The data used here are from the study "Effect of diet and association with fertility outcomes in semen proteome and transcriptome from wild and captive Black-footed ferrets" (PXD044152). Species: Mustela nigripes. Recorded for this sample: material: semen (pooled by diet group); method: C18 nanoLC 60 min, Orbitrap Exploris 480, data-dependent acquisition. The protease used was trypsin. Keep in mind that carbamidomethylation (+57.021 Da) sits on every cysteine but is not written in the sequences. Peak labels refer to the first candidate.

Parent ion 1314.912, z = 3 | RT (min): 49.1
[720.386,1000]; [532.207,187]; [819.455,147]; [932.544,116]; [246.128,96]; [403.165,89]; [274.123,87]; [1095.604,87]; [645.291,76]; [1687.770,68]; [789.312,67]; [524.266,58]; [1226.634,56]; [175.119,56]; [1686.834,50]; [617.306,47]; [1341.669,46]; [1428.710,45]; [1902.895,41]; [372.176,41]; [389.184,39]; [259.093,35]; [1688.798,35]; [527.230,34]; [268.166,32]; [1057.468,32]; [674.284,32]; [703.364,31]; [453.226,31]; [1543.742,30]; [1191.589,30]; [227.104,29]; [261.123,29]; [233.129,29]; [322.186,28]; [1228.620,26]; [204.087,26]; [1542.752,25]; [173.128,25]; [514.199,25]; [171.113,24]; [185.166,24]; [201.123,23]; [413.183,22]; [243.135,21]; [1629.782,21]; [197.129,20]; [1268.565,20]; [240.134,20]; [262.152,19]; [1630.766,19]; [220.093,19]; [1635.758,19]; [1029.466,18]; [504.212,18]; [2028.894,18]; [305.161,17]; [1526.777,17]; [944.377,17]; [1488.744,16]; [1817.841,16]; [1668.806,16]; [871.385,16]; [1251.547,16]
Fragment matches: 171.113 is internal VA, 175.119 is y1, 197.129 is internal VP, 227.104 is internal PE, 243.135 is internal IE, 246.128 is a2, 259.093 is internal EE, 268.166 is internal PVA, 274.123 is b2, 305.161 is y2-17, 322.186 is y2, 372.176 is internal IEE, 403.165 is b3, 413.183 is internal PEW, 453.226 is y3, 504.212 is a4, 514.199 is b4-18, 524.266 is y4, 532.207 is b4, 645.291 is b5, 703.364 is y6-17, 720.386 is y6, 819.455 is y7, 871.385 is b7, 932.544 is y8, 1029.466 is a8, 1057.468 is b8, 1095.604 is y9, 1226.634 is y10, 1341.669 is y11, 1428.710 is y12, 1542.752 is y13, 1543.742 is y13 M+1, 1629.782 is y14, 1668.806 is y15-18
Best hit: CIEELPEWNFDGSSTFQSEGSNSDMYLVPVAMFR (prob. 0.99)
Modified residues: only the fixed ones
Formula: C173H252N42O58S3
Share of listed intensity explained: 76%
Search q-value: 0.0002
Residues the ladder does not order: C1-I2, P6-E7, N9-G20, P29-V30